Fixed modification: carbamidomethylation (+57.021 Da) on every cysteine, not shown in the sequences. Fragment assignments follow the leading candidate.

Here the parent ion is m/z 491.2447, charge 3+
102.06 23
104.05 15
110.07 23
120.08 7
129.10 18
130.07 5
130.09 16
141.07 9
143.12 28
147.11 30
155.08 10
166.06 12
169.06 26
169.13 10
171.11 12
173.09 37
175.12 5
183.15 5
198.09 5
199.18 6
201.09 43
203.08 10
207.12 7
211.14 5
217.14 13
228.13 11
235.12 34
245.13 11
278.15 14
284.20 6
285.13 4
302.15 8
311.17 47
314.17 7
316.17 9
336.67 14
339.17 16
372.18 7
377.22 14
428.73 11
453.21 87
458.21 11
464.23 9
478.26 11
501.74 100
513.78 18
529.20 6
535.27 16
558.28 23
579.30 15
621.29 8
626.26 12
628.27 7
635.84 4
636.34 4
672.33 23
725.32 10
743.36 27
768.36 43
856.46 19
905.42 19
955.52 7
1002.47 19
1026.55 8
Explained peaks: 102.06 -> a1, 104.05 -> imm. M, 110.07 -> imm. H, 120.08 -> imm. F, 129.10 -> y1-H2O, 130.09 -> y1-NH3, 143.12 -> int(GL-CO), 147.11 -> y1, 169.06 -> b2-H2O, 171.11 -> int(GL), 183.15 -> int(LP-CO), 207.12 -> int(PH-CO), 211.14 -> int(LP), 228.13 -> int(GGL), 235.12 -> int(PH), 278.15 -> y2, 284.20 -> int(GLL), 285.13 -> int(HF), 339.17 -> b4-H2O, 377.22 -> y3, 453.21 -> y7^2, 501.74 -> y8^2, 529.20 -> int(HFED), 558.28 -> y9^2, 621.29 -> y5, 626.26 -> int(PHFED), 725.32 -> int(PHFEDV), 768.36 -> y6, 905.42 -> y7, 1002.47 -> y8
Proposed sequence: EGGLLPHFEDVMK (probable)
Intensity explained: 58% | Backbone bonds with an ion: 8 of 12 | Source protein: DNA-binding protein (GPY51_05410, A0A6L9JGT2) | Location: 136-148 | Taxon: Photorhabdus laumondii | Precursor neutral mass: 1470.712 Da | Order not fixed by the main ion series: E1-L4, E9-D10
Probably mixed in: AELMAVLAHAGMTR, 3+, precursor 490.92. Ions: 175.12 -> y1, 201.09 -> b2, 314.17 -> b3, 464.23 -> y4, 535.27 -> y5, 672.33 -> y6, 743.36 -> y7, 856.46 -> y8, 955.52 -> y9, 1026.55 -> y10

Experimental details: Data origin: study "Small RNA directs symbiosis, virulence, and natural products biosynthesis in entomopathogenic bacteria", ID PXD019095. This sample is of Photorhabdus laumondii origin. The study examines how the Hfq-dependent small RNA ArcZ controls specialized metabolite production in entomopathogenic bacteria by base-pairing with the mRNA of the repressor HexA. Label-free proteomics of bacterial cell pellets was used alongside transcriptomics to describe the regulon. enzyme=trypsin. The peptides were measured on Q Exactive.